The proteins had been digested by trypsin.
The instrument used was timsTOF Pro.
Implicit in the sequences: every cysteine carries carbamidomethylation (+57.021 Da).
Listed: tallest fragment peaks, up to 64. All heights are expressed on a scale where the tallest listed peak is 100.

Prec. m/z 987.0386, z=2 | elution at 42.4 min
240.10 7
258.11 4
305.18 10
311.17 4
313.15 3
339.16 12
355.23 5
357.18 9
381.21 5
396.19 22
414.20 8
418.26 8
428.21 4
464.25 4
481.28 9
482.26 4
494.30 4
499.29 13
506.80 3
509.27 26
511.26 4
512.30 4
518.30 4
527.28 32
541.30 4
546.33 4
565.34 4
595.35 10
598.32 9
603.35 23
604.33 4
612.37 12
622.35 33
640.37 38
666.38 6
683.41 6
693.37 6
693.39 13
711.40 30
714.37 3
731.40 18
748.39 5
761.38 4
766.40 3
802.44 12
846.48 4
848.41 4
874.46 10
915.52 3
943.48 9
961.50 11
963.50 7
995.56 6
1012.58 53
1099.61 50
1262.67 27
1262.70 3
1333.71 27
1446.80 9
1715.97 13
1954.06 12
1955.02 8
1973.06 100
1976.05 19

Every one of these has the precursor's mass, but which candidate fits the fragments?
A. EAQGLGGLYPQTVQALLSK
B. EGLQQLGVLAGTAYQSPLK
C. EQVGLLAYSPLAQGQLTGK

Option: C; peptide: EQVGLLAYSPLAQGQLTGK.

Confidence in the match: very high, 99%
Ions assigned:
y3: 305.18
y4: 418.26
y5: 546.33
y6: 603.35
y7: 731.40
y8: 802.44
y9: 915.52
y10: 1012.58
y10++: 506.80
y11: 1099.61
y12: 1262.67
y13: 1333.71
y14: 1446.80
y17: 1715.97
b2: 258.11
b3: 357.18
b4: 414.20
b5: 527.28
b6: 640.37
b7: 711.40
b8: 874.46
b9: 961.50
y7-NH3: 714.37
y10-NH3: 995.56
y11-H2O++: 541.30
b2-H2O: 240.10
b3-H2O: 339.16
b4-H2O: 396.19
b5-H2O: 509.27
b6-H2O: 622.35
b7-H2O: 693.39
b9-H2O: 943.48
a5: 499.29
a6: 612.37
a7: 683.41
precursor: 1973.06
int. GLLA: 355.23